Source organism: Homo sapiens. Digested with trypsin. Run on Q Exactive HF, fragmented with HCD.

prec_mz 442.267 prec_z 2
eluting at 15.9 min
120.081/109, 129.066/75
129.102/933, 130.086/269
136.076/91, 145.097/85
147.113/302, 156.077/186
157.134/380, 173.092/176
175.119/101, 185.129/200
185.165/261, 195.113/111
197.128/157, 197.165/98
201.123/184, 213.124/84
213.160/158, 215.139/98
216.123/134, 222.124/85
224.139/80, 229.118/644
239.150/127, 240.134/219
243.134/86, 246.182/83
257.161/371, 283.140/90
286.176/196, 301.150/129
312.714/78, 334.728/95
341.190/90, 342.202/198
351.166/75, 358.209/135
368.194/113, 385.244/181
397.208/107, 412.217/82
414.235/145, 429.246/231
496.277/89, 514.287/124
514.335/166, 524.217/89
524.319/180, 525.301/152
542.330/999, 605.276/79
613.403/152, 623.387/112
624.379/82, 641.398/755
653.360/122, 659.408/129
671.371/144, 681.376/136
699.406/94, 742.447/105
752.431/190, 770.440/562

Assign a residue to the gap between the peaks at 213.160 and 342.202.
Observed 129.042, residue mass 129.043, matched to glutamate (E).

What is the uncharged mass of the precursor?
882.519 Da; that is (m/z − 1.00728) times 2.

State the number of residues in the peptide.
Residue count: 8.

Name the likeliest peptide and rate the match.
VLEKQLPG (confidence 0.95)

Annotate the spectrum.
173.09 y(2) | 185.17 a(2) | 213.16 b(2) | 286.18 y(3) | 342.20 b(3) | 397.21 y(4)-NH3 | 414.24 y(4) | 525.30 y(5)-NH3 | 542.33 y(5) | 653.36 y(6)-H2O | 671.37 y(6)

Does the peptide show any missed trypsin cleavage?
The number of missed sites is 1: after K4.

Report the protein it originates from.
Tubulin-specific chaperone E (TBCE, Q15813), residues 460 to 467.